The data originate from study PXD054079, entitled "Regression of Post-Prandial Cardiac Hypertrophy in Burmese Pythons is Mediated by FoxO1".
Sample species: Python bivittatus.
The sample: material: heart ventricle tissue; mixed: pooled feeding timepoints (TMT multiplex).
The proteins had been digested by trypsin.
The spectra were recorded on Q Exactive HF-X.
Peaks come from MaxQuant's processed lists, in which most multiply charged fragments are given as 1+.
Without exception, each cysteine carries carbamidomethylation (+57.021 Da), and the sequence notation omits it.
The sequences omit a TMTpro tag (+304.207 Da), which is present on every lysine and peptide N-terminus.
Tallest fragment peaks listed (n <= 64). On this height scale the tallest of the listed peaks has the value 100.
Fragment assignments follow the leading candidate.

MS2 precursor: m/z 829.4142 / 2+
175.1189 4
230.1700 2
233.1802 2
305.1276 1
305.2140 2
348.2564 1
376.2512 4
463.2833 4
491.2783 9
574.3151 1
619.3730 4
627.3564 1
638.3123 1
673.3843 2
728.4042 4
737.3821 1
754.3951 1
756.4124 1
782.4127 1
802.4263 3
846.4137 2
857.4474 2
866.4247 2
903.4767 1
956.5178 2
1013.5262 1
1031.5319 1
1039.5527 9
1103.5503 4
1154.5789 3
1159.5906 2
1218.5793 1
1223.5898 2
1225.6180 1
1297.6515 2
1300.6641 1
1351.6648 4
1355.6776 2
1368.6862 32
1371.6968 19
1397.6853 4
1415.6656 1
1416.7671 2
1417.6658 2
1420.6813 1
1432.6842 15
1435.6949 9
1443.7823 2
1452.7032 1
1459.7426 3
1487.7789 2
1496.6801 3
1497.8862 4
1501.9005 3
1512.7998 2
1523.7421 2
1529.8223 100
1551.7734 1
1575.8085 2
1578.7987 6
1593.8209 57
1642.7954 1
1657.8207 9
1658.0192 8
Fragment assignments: parent 1657.82, b2 491.28, b1 376.25, y1 175.12, y6-CH4SO 728.40, y9-CH4SO 1103.55, a2 463.28, b5-CH4SO 802.43, b5 866.42, tag ion 305.21, b8-CH4SO 1159.59, b4-CH4SO 673.38, b8 1223.59, y8-CH4SO 956.52, y7-CH4SO 857.45, b4 737.38, a1 348.26, b3 638.31, y5-CH4SO 627.36, y10-CH4SO 1218.58, b7-CH4SO 1031.53, b3-CH4SO 574.32, b6-CH4SO 903.48, y2-NH3 305.13
Best candidate: ADM[Oxidation]VETQQLM[Oxidation]R, probable, 90%
Modifications: oxidation on M3 and oxidation on M10
Chemical formula: C61[13C]7H117N17[15N]2O24S2
Matched intensity: 17%
Cleavages seen: 7 of 10
Protein: EH domain-containing protein 2 (EHD2, A0A9F2MZI5)
Taxon: Python bivittatus
Precursor neutral mass: 1656.814 Da
Stretches of unproven order: T6-Q8, L9-M10